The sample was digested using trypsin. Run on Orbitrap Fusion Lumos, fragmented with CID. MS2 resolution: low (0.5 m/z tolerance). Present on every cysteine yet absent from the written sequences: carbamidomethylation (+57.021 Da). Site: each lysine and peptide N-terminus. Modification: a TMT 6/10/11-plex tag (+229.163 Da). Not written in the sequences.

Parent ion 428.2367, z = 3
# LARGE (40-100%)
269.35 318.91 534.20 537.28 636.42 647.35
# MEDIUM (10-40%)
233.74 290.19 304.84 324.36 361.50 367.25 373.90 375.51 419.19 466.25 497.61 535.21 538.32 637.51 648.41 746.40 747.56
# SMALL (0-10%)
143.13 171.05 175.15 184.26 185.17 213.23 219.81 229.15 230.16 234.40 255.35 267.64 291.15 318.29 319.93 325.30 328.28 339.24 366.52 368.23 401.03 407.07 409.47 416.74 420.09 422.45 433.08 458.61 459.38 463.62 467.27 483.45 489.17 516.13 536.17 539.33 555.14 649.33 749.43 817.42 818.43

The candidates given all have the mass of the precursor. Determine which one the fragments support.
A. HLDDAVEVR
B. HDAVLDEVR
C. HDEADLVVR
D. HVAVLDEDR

D, peptide HVAVLDEDR. Number of matched b and y ions: 5 for A, 6 for B, 6 for C and 25 for D.

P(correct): 99%
Ion assignments: 175.15 (y1), 233.74 (b2(2+)), 269.35 (b3(2+)), 290.19 (y2), 318.91 (b4(2+)), 324.36 (y5(2+)), 367.25 (b1), 368.23 (b1+i), 373.90 (y6(2+)), 375.51 (b5(2+)), 409.47 (y7(2+)), 419.19 (y3), 420.09 (y3+i), 466.25 (b2), 467.27 (b2+i), 497.61 (b7(2+)), 534.20 (y4), 535.21 (y4+i), 537.28 (b3), 538.32 (b3+i), 555.14 (b8(2+)), 636.42 (b4), 637.51 (b4+i), 647.35 (y5), 648.41 (y5+i), 746.40 (y6), 747.56 (y6+i), 817.42 (y7), 818.43 (y7+i)